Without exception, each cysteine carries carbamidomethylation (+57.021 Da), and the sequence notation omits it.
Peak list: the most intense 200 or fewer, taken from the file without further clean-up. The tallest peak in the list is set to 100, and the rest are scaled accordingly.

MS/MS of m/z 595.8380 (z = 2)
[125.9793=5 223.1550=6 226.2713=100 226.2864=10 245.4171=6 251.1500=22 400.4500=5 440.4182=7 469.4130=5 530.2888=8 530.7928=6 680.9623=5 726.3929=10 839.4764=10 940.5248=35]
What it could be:
1. LHTIFYQIR, fairly confident
Modified residues: none | Precursor mass error: +0.6 ppm | Intensity explained: 40% | Bonds covered: 3 of 8 | From protein: Coatomer subunit beta (CHLRE_04g217921v5, A0A2K3DTG4) | Position in protein: 439-447 | Residues the ladder does not order: L1-H2, F5-R9
Fragment ions: 223.16: a2, 251.15: b2, 530.29: y8-H2O++, 530.79: y8-H2O++ 13C, 726.39: y5, 839.48: y6, 940.52: y7

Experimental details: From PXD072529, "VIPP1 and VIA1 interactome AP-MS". The study's record names Synechocystis sp. PCC 6803 and Chlamydomonas reinhardtii. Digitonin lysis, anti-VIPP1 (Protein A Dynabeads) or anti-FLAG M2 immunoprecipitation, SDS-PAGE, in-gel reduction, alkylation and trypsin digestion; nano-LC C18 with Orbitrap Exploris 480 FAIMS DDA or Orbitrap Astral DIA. Sample details: extract: co-immunoprecipitation eluate, in-gel trypsin digest. Protease: trypsin. Fragmentation type: HCD.